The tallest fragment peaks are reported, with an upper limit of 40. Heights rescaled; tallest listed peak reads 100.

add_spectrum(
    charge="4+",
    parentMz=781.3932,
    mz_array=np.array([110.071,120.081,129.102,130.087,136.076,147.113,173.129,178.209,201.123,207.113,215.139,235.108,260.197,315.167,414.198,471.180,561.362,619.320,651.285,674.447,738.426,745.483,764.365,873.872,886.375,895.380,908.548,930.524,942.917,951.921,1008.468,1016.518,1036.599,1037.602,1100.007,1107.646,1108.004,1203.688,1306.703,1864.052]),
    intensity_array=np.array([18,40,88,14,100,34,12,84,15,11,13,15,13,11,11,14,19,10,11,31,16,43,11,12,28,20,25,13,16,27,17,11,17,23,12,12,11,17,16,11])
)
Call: no reliable match

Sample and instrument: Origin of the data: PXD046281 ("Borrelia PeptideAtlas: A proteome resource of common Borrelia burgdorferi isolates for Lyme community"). Sampled organism(s): Borreliella burgdorferi. The sample: run type: fraction series; strain: B31-5A4; extract: total proteome, high pH reversed-phase fractionation; fraction: fraction 10.